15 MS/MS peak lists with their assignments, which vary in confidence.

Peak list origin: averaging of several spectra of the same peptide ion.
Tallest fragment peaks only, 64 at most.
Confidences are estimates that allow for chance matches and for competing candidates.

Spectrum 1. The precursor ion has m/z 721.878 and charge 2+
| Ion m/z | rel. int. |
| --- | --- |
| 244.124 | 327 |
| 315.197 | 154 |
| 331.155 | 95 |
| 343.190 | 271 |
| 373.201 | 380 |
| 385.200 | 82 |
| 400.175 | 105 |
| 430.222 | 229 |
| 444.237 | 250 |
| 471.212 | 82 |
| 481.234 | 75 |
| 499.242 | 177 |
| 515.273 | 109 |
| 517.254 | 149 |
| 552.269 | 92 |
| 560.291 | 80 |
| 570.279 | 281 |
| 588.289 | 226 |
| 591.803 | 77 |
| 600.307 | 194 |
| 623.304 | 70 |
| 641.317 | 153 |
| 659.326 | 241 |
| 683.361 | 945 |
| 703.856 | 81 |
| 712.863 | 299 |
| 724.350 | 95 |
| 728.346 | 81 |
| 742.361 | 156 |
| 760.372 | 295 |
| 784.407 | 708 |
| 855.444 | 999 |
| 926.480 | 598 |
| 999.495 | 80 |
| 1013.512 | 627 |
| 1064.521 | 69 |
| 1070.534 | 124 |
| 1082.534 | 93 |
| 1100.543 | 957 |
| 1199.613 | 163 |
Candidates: {"SGVVSSAATPAAAPEK": "99%"}
Intensity explained: 91% | Backbone bonds with an ion: 10 of 15 | Order not fixed by the main ion series: S1-V3, P10-A11, P14-K16
Marked peaks: 855.444: y9, 1100.543: y12, 683.361: y7, 784.407: y8, 1013.512: y11, 926.480: y10, 373.201: y3, 244.124: b3, 712.863: precursor-H2O^2, 760.372: b9, 570.279: b7-H2O, 343.190: b4, 444.237: y4, 659.326: b8, 430.222: b5, 588.289: b7, 600.307: y13^2, 499.242: b6-H2O, 1199.613: y13, 742.361: b9-H2O, 315.197: a4, 641.317: b8-H2O, 517.254: b6, 1070.534: b13, 515.273: y5, 331.155: int(SAAT), 1082.534: y12-H2O, 999.495: b12, 560.291: a7

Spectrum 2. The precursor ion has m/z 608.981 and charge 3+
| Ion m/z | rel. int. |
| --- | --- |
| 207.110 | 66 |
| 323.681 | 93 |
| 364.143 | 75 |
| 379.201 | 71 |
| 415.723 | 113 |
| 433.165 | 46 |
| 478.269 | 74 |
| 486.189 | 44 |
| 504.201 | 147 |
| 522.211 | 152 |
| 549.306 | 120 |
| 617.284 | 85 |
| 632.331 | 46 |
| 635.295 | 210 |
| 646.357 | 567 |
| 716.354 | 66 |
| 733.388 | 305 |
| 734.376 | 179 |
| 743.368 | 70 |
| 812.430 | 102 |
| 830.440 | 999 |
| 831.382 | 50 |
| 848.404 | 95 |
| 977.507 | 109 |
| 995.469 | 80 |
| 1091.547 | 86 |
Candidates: {"SFESAIVNFPSPAVFGR": "99%"}
Intensity explained: 92% | Backbone bonds with an ion: 11 of 16 | Order not fixed by the main ion series: S1-E3, S4-A5, F15-R17
Marked peaks: 830.440: y8, 646.357: y6, 733.388: y7, 635.295: b6, 522.211: b5, 504.201: b5-H2O, 549.306: y5, 415.723: y8^2, 977.507: y9, 812.430: y8-H2O, 848.404: b8, 323.681: y6^2, 1091.547: y10, 617.284: b6-H2O, 995.469: b9, 364.143: b3, 478.269: y4, 379.201: y3, 716.354: b7-H2O, 207.110: a2, 831.382: b8-NH3, 433.165: b4-H2O

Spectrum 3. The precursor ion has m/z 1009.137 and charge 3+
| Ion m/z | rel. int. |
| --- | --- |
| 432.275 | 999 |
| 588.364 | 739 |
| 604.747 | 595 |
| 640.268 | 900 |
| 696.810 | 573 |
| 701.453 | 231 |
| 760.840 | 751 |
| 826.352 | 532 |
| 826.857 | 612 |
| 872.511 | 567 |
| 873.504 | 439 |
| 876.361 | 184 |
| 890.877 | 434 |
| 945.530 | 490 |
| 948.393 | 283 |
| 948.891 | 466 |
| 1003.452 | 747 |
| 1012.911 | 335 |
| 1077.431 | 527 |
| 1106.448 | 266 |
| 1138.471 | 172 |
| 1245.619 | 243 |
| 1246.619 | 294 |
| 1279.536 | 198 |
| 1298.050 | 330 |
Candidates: {"THHGADDAAFNAALQMEDEEGNLGVALTK": "90%"}
Intensity explained: 88% | Backbone bonds with an ion: 12 of 28 | Order not fixed by the main ion series: T1-A12, G21-N22, G24-V25, A26-K29
Marked peaks: 432.275: y4, 640.268: b13^2, 760.840: b15^2, 1003.452: precursor-NH3^3, 588.364: y6, 826.857: b16^2 13C, 604.747: b12^2, 696.810: b14^2, 872.511: y9, 826.352: b16^2, 1077.431: b20^2, 948.891: b18^2 13C, 873.504: y9 13C, 890.877: b17^2, 1012.911: b19^2, 1246.619: y12 13C, 948.393: b18^2, 1245.619: y12, 701.453: y7, 1279.536: b13

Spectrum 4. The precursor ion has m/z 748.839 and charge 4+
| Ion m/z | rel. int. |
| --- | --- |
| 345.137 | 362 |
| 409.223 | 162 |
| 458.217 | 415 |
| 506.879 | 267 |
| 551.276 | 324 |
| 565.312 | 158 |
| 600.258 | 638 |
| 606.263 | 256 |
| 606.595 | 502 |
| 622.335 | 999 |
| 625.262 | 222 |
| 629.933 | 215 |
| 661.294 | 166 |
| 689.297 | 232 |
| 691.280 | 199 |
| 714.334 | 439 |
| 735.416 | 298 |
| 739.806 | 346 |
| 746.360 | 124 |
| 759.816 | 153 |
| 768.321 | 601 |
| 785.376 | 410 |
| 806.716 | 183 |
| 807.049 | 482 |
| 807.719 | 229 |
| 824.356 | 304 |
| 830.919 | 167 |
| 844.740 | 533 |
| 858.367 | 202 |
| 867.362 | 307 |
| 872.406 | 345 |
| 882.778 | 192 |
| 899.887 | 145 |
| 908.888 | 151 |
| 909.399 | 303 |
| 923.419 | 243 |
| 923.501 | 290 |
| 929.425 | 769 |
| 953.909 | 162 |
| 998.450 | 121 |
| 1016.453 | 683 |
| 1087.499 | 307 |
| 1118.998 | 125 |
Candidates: {"SFHDC(+57.02)RPAFMQTGPTTAASGSAYAEFGK": "90%"}
Intensity explained: 43% | Backbone bonds with an ion: 12 of 27 | Order not fixed by the main ion series: S1-M10, P14-T15, T16-A17, A24-K28
Marked peaks: 929.425: y9, 1016.453: y10, 768.321: b13^2, 714.334: y6, 785.376: y7, 739.806: b12^2, 872.406: y8, 551.276: y5, 867.362: b15^2, 1087.499: y11, 909.399: b16-NH3^2, 689.297: b11^2, 625.262: b10^2, 858.367: b15-H2O^2, 759.816: b13-NH3^2, 908.888: b16-H2O^2, 998.450: y10-H2O

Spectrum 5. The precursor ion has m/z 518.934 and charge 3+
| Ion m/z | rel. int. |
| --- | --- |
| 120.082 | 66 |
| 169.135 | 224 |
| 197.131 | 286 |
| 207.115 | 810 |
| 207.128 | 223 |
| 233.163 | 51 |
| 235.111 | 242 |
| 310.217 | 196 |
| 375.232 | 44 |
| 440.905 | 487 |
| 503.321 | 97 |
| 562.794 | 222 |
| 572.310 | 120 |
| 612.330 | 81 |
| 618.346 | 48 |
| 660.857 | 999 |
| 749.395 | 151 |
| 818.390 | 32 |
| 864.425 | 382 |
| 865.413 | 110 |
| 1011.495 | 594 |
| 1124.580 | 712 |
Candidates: {"SFPVLFDMDKVEK": "99%"}
Intensity explained: 94% | Backbone bonds with an ion: 8 of 12 | Order not fixed by the main ion series: S1-F2, M8-D9, V11-K13
Marked peaks: 660.857: y11^2, 207.115: a2, 1124.580: y9, 1011.495: y8, 440.905: y11^3, 864.425: y7, 197.131: int(PV), 235.111: b2, 169.135: int(PV-CO), 562.794: y9^2, 310.217: int(PVL), 749.395: y6, 572.310: int(PVLFD), 865.413: y7 13C, 503.321: y4, 612.330: y10^2, 120.082: Imm-F, 375.232: y3

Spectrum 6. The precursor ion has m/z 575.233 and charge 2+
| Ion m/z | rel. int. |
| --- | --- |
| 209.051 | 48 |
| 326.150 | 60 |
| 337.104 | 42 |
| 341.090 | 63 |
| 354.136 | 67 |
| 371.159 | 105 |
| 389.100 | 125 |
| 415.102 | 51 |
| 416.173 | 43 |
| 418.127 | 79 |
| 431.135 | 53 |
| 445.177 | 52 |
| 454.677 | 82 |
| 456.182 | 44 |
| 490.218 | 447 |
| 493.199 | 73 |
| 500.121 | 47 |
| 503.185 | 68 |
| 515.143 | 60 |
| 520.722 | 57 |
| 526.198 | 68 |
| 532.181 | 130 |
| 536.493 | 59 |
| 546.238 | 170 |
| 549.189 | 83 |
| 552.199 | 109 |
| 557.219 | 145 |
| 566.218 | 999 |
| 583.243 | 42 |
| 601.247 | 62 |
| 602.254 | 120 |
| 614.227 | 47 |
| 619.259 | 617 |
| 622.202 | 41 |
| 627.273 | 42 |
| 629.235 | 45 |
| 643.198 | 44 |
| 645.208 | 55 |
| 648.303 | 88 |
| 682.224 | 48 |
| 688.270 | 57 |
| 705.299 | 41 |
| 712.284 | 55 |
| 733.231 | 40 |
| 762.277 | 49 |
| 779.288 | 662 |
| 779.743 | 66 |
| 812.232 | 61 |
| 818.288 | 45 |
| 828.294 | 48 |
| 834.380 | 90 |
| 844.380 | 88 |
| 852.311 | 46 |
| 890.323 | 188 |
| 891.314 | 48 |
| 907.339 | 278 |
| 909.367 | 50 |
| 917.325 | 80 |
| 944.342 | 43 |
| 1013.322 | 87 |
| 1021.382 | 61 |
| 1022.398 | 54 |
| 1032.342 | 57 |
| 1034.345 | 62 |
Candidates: {"QNQC(+57.02)EGEER": "99%"}
Intensity explained: 57% | Backbone bonds with an ion: 5 of 8 | Order not fixed by the main ion series: G6-R9
Marked peaks: 566.218: precursor-H2O^2, 779.288: y6, 619.259: y5, 490.218: y4, 907.339: y7, 890.323: y7-NH3, 532.181: int(NQC(+57.02)E), 371.159: b3, 418.127: int(QC(+57.02)E), 354.136: b3-NH3, 601.247: y5-H2O, 1021.382: y8, 1022.398: y8 13C, 445.177: y7-H2O^2, 891.314: y7-NH3 13C, 828.294: b7-H2O, 643.198: b5-NH3, 416.173: y3-NH3

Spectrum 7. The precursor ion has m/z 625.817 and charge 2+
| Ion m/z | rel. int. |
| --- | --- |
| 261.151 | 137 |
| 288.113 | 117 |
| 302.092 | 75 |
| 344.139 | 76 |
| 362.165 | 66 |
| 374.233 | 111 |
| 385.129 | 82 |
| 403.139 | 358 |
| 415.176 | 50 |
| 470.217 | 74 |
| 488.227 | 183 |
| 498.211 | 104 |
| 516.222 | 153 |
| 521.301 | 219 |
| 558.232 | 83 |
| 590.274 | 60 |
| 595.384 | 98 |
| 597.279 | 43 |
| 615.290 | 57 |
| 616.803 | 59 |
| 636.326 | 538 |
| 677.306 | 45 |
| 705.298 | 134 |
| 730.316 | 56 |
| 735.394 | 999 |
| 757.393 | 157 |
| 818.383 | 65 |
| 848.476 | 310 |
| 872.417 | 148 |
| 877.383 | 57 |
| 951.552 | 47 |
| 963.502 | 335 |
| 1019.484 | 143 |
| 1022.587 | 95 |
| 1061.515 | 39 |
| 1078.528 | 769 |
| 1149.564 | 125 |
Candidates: {"TADDIVDFINK": "99%"}
Intensity explained: 81% | Backbone bonds with an ion: 9 of 10 | Order not fixed by the main ion series: N10-K11
Marked peaks: 735.394: y6, 1078.528: y9, 636.326: y5, 403.139: b4, 963.502: y8, 848.476: y7, 521.301: y4, 488.227: a5, 516.222: b5, 261.151: y2, 1149.564: y10, 288.113: b3, 374.233: y3, 498.211: b5-H2O, 385.129: b4-H2O, 344.139: int(DDI), 302.092: int(ADD), 362.165: int(VDF), 616.803: precursor-H2O^2, 877.383: b8, 615.290: b6, 730.316: b7, 415.176: int(ADDI), 597.279: b6-H2O

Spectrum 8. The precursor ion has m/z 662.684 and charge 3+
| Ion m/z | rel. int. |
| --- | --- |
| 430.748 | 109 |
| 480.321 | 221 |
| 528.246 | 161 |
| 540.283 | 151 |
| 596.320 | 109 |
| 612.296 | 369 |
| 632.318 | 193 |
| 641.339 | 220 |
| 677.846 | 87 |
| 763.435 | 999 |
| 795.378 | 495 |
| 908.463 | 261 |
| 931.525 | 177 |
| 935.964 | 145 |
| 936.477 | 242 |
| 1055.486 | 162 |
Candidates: {"RLPLPADPAM(+15.99)LYDVDVGK": "90%"}
Intensity explained: 87% | Backbone bonds with an ion: 7 of 17 | Order not fixed by the main ion series: R1-L4, P5-D7, D13-K18
Marked peaks: 763.435: b7, 795.378: y7, 612.296: y11^2, 908.463: y8, 480.321: b4, 641.339: precursor-CH4SO^3, 632.318: y6, 931.525: b9, 1055.486: y9, 528.246: y9^2, 596.320: b11^2, 430.748: b8^2, 677.846: b12^2

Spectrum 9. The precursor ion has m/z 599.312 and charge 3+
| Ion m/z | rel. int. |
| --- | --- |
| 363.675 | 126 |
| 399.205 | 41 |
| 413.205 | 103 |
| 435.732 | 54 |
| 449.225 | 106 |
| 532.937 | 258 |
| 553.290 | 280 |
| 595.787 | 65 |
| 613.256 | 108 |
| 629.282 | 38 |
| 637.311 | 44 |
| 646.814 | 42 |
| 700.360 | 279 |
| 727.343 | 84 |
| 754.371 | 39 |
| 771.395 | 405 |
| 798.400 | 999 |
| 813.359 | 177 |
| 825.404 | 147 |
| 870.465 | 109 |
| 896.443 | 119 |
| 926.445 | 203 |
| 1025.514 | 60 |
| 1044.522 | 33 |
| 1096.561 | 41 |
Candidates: {"SLPDRDELVAFFTASK": "99%"}
Intensity explained: 76% | Backbone bonds with an ion: 8 of 15 | Order not fixed by the main ion series: S1-L2, P3-D4, R5-E7, F12-S15
Marked peaks: 798.400: y14^2, 771.395: y7, 553.290: y5, 700.360: y6, 926.445: b8, 813.359: b7, 825.404: b15^2, 870.465: y8, 613.256: int(PDRDE), 413.205: b4, 1025.514: b9, 435.732: y8^2, 1096.561: b10, 754.371: y7-NH3

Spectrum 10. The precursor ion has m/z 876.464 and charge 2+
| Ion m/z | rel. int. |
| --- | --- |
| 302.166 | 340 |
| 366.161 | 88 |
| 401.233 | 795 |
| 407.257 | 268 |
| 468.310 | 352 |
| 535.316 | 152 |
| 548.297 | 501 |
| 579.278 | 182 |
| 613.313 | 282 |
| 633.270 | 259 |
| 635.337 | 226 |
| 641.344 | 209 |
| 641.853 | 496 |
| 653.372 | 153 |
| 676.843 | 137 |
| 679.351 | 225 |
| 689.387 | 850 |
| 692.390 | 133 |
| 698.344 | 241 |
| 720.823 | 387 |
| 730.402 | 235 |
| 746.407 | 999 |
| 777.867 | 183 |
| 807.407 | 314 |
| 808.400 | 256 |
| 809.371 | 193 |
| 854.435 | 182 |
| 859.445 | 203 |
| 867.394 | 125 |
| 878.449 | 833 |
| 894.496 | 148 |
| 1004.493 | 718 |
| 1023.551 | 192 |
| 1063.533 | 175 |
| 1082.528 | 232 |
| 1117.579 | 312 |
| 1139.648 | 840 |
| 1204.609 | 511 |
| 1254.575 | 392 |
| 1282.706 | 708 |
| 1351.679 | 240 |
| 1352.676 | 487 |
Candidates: {"TSIVFSLEEGPGQLFK": "99%"}
Intensity explained: 44% | Backbone bonds with an ion: 9 of 15 | Order not fixed by the main ion series: T1-I3, P11-G12, L14-K16
Marked peaks: 746.407: y7, 689.387: y6, 401.233: b4, 1004.493: y9, 1204.609: y11, 548.297: b5, 302.166: b3, 1117.579: y10, 407.257: y3, 1351.679: y12, 730.402: b7-H2O, 635.337: b6, 859.445: b8-H2O, 1063.533: b10, 535.316: y4

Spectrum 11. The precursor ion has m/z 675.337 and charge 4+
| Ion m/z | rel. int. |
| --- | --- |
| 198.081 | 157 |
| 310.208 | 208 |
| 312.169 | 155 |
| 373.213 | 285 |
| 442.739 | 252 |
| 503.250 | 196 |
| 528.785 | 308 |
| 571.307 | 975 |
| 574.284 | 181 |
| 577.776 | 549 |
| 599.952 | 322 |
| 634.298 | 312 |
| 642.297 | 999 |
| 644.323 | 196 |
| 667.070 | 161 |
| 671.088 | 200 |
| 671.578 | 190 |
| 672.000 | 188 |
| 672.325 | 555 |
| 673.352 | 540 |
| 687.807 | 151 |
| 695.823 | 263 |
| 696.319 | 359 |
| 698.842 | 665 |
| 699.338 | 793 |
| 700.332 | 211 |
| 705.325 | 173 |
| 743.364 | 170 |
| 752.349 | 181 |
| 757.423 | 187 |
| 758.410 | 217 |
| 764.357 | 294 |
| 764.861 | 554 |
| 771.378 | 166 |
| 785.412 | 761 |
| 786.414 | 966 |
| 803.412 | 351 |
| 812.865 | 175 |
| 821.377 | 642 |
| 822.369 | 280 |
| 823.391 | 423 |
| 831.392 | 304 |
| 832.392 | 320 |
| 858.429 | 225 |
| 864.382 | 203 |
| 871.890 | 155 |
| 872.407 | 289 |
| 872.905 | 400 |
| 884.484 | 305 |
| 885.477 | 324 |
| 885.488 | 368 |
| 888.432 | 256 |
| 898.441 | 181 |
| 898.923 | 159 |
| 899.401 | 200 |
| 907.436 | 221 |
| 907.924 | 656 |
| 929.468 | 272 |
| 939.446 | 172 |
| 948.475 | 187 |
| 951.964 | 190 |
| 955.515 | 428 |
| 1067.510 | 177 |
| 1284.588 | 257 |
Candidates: {"SMEKPVIVATN(+0.98)MLESMIDHPTPTR": "99%"}
Intensity explained: 52% | Backbone bonds with an ion: 13 of 23 | Order not fixed by the main ion series: S1-V6, M16-I17, D18-H19, P20-T21, P22-R24
Marked peaks: 642.297: y11^2, 571.307: y5, 699.338: b13-H2O^2, 785.412: b7, 698.842: y12^2, 907.924: y16^2, 672.325: b6, 577.776: y10^2, 955.515: b9, 823.391: y7, 872.905: b16-H2O^2, 885.477: b8 13C, 528.785: b10^2, 884.484: b8, 764.357: y13^2, 872.407: y15^2, 373.213: y3, 929.468: b17-H2O^2, 1284.588: b12-H2O, 442.739: b8^2, 310.208: int(PVI), 671.088: precursor-NH3^4, 899.401: y16-NH3^2, 757.423: a7, 1067.510: y9, 812.865: y14-H2O^2, 898.923: y16-H2O^2

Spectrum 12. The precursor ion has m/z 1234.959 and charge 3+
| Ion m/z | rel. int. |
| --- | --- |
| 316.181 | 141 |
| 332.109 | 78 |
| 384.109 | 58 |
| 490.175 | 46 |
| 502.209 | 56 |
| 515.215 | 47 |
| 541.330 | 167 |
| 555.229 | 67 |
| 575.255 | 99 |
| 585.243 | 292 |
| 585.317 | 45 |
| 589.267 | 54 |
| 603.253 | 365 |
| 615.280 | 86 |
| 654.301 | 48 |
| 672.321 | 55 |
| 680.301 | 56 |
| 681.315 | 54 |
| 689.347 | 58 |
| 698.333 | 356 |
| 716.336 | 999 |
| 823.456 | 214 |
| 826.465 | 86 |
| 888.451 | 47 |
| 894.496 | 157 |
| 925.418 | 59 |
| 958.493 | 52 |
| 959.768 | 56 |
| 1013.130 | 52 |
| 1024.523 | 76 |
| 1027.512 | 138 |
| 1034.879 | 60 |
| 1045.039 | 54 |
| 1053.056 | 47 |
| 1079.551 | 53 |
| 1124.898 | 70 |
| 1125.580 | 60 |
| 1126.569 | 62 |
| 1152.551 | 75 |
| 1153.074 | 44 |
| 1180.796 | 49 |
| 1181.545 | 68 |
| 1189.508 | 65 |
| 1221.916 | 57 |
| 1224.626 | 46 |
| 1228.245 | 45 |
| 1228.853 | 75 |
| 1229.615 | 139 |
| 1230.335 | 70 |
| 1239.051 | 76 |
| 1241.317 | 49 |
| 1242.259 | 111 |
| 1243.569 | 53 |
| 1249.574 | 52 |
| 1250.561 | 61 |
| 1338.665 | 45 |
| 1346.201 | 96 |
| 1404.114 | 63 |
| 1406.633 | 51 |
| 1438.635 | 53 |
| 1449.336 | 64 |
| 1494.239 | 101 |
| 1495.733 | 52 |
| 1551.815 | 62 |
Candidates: {"TDDASLIPAEQYLVQHPGPASISVSVPNLDEGNLR": "60%", "another sequence or form": "40%"}
Marked peaks: 716.336: b7, 603.253: b6, 698.333: b7-H2O, 585.243: b6-H2O, 1027.512: y9, 1494.239: y28^2, 575.255: a6, 332.109: b3, 1152.551: b22^2, 1126.569: y10, 1495.733: y14-NH3, 490.175: b5, 1338.665: b26^2

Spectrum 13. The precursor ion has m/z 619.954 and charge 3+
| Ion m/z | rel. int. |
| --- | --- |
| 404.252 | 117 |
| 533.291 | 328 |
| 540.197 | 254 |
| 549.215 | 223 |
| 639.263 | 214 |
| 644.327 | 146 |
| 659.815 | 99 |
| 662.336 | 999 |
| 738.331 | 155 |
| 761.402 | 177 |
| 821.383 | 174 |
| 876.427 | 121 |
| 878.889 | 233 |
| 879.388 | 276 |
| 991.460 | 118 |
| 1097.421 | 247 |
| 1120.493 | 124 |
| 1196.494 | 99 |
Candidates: {"TN(+0.98)DAHVVEDDVEETKR": "99%"}
Intensity explained: 100% | Backbone bonds with an ion: 11 of 15 | Order not fixed by the main ion series: D3-H5, T14-R16
Marked peaks: 662.336: y5, 533.291: y4, 879.388: y15^2 13C, 540.197: b5, 1097.421: b10, 878.889: y15^2, 549.215: b10^2, 639.263: b6, 761.402: y6, 821.383: y14^2, 738.331: b7, 644.327: y5-H2O, 1120.493: y9, 876.427: y7, 991.460: y8, 404.252: y3, 659.815: y11^2, 1196.494: b11

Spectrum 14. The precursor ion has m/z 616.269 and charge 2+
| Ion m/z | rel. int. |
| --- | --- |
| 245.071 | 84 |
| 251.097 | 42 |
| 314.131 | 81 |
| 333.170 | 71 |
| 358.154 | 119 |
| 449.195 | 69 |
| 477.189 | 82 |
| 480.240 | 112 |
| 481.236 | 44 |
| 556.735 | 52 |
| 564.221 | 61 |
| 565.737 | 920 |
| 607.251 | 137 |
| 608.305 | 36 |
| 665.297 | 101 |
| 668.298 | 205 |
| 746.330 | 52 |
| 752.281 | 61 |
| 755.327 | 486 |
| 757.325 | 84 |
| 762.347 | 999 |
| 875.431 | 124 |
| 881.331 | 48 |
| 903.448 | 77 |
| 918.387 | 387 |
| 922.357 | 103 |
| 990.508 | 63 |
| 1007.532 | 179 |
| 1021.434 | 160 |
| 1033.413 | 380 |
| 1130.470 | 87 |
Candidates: {"TPDYSGMFADK": "99%"}
Intensity explained: 60% | Backbone bonds with an ion: 7 of 10 | Order not fixed by the main ion series: G6-M7, A9-K11
Marked peaks: 565.737: y10^2, 755.327: y7, 918.387: y8, 1033.413: y9, 668.298: y6, 607.251: precursor-H2O^2, 480.240: y4, 1130.470: y10, 477.189: b4, 314.131: b3, 333.170: y3, 449.195: a4, 752.281: b7, 564.221: b5, 556.735: y10-H2O^2, 881.331: b8-H2O, 481.236: y4 13C, 251.097: int(YS)

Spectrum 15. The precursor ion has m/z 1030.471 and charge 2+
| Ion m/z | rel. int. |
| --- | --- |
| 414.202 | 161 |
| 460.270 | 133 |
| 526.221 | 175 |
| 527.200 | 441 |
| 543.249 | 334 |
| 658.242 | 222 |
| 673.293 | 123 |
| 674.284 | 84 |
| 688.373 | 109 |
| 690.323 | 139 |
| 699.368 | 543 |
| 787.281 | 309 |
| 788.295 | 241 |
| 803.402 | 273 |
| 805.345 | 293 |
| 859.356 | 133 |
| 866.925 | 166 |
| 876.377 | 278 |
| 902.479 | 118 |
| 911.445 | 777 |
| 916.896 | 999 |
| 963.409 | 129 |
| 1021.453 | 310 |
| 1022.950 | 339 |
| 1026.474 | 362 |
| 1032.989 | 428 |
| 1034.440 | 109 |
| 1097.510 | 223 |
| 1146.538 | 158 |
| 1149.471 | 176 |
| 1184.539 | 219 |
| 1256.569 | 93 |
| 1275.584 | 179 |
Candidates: {"QVWEFDASADPDPAVDAAR": "99%"}
Intensity explained: 62% | Backbone bonds with an ion: 9 of 18 | Order not fixed by the main ion series: Q1-V2, W3-E4, P11-D12, P13-R19
Marked peaks: 916.896: y17^2, 911.445: y9, 699.368: y7, 1026.474: y10, 543.249: b4, 1021.453: precursor-H2O^2, 805.345: b6, 876.377: b7, 1097.510: y11, 1184.539: y12, 1149.471: b10, 526.221: b4-NH3, 414.202: y4-H2O, 690.323: b5, 859.356: b7-NH3, 963.409: b8, 673.293: b5-NH3, 1034.440: b9

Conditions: Source organism: Zea mays. Precursor fragmentation: CID.